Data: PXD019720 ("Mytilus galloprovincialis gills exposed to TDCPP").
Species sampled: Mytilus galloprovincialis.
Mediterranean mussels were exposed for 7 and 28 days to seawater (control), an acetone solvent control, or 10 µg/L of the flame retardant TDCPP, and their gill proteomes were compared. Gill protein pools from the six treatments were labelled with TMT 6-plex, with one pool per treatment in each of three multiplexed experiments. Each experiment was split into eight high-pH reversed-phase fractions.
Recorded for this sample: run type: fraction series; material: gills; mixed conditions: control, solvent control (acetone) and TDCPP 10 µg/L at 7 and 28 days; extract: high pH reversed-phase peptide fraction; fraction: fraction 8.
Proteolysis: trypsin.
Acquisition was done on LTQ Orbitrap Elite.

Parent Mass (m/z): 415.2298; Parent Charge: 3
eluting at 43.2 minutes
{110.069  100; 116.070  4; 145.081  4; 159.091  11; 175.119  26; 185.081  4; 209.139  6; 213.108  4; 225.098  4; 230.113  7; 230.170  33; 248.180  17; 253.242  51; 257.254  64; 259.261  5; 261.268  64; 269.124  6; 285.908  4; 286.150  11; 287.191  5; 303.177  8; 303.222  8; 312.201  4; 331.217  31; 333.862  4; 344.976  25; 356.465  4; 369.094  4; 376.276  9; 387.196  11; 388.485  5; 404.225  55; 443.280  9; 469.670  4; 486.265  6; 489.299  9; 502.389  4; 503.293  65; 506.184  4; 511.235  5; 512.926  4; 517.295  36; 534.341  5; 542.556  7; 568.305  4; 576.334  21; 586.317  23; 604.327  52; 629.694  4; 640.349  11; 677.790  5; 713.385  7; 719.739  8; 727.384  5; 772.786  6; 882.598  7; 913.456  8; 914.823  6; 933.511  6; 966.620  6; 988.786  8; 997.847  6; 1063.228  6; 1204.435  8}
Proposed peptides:
1) [+229.1629]-TWSHVTQR, probability 0.99
Mods: a TMT 6/10/11-plex tag on the N-terminus
Chemical formula: C52[13C]4H87N16[15N]O15
Calculated mass: 1242.6672 Da
Precursor mass error: +0.3 ppm
Share of listed intensity explained: 56%
Bonds covered: 7 of 7
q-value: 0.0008
Neutral mass: 1242.668 Da
Order not shown by the fragments: none
Identified fragments: immonium H 110.069, immonium W 159.091, y1 175.119, internal SH 225.098, internal TQ 230.113, whole tag 230.170, y2-NH3 286.150, y2 303.177, a1 303.222, b1 331.217, y3-NH3 387.196, y3 404.225, y4-NH3 486.265, a2 489.299, y4 503.293, b2 517.295, a3 576.334, b3-H2O 586.317, b3 604.327, y5 640.349, y6 727.384, y7 913.456